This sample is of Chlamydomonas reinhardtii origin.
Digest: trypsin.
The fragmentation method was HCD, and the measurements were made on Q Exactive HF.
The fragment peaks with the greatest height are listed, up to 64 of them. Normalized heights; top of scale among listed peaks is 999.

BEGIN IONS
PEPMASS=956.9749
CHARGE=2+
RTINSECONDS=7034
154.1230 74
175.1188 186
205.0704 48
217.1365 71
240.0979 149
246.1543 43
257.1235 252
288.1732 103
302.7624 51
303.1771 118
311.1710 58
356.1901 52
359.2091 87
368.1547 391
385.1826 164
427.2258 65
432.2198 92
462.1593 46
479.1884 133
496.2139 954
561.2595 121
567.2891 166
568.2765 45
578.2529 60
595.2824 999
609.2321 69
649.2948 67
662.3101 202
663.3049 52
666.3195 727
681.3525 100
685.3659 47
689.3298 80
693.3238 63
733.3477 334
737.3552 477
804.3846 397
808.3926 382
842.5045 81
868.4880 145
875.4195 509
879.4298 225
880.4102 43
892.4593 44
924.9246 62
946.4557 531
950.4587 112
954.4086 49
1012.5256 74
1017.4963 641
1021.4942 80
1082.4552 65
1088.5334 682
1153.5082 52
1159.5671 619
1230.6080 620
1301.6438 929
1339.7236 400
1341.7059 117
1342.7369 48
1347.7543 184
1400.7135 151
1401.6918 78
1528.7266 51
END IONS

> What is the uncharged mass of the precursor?
1911.935 Da, the result of (m/z minus 1.00728) times 2.

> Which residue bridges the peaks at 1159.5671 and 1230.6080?
That is a gap of 71.0409, so it matches alanine (A) (residue mass 71.0371).

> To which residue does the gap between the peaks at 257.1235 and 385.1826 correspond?
Gap of 128.0591 observed, consistent with residue mass 128.0586 for glutamine (Q).

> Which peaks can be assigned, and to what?
| m/z | ion |
|---|---|
| 175.1188 | y1 +R |
| 303.1771 | y2 +Q |
| 432.2198 | y3 +E |
| 561.2595 | y4 +E |
| 662.3101 | y5 +T |
| 733.3477 | y6 +A |
| 804.3846 | y7 +A |
| 875.4195 | y8 +A |
| 946.4557 | y9 +A |
| 1017.4963 | y10 +A |
| 1088.5334 | y11 +A |
| 1159.5671 | y12 +A |
| 1230.6080 | y13 +A |
| 1301.6438 | y14 +A |
| 1400.7135 | y15 +V |
| 257.1235 | b2 +QQ |
| 385.1826 | b3 +Q |
| 240.0979 | b2-NH3 |
| 368.1547 | b3-NH3 |
| 496.2139 | b4-NH3 |
| 595.2824 | b5-NH3 |
| 666.3195 | b6-NH3 |
| 737.3552 | b7-NH3 |
| 808.3926 | b8-NH3 |
| 879.4298 | b9-NH3 |
| 356.1901 | int QQV |

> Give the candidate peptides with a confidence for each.
#1 QQQQVAAAAAAAAATEEQR - 99%

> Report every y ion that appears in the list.
y1, y2, y3, y4, y5, y6, y7, y8, y9, y10, y11, y12, y13, y14 and y15.

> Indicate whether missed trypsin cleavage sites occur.
It has none.

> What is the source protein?
GrpE protein homolog (CHLRE_14g632000v5, A0A2K3CYR7), residues 473 to 491.

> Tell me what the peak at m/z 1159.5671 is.
Assignment for m/z 1159.5671: y12, i.e. the last 12 residues (AAAAAAATEEQR), charge 1+.